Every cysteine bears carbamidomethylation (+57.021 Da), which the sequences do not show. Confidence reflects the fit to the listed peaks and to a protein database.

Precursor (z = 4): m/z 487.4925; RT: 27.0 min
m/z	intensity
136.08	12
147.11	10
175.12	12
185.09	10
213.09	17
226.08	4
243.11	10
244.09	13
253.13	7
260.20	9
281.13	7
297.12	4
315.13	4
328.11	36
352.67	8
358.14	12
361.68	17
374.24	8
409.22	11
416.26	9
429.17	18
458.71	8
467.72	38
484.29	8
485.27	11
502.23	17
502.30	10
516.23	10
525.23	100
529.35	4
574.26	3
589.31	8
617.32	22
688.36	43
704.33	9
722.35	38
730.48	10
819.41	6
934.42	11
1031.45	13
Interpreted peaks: 147.11: y(1), 260.20: y(2), 374.24: y(3), 502.30: y(4), 617.32: y(5), 688.36: y(6), 281.13: b(2), 409.22: b(3), 722.35: b(6), 361.68: b(6)++, 819.41: b(7), 934.42: b(8), 467.72: b(8)++, 525.23: b(9)++, 484.29: y(4)-H2O, 485.27: y(4)-NH3, 589.31: b(5)-H2O, 704.33: b(6)-H2O, 352.67: b(6)-H2O++, 458.71: b(8)-H2O++, 1031.45: b(9)-H2O, 516.23: b(9)-H2O++, 253.13: a(2), 185.09: internal DP-CO, 213.09: internal DP, 243.11: internal QN, 244.09: internal DQ, 315.13: internal ADQ, 328.11: internal DPD, 358.14: internal DQN, 429.17: internal ADQN
First choice: HE[+14.0157]KPTDPDDPLADQNIK
Estimated confidence: 85%
PTMs: methylation on E2
Theoretical neutral mass: 1945.9381 Da
Share of listed intensity explained: 88%
Protein match: Pre-mRNA-splicing factor RBM22 (RBM22, Q9NW64)
Residues: 183-199
Taxon: Homo sapiens
Neutral mass: 1945.941 Da
Order not fixed by the main ion series: H1-E2, P4-D6, P10-L11

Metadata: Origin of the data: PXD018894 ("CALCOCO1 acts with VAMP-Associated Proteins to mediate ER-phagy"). Species of origin: Homo sapiens. Conditions of this sample: strain: Flp-In T-REx HEK293; material: cell lysate; genotype: stable expression of EGFP-CALCOCO1; treatment: bait: EGFP-CALCOCO1; extract: GFP immunoprecipitate. For digestion, trypsin was used. Acquisition: HCD on Q Exactive.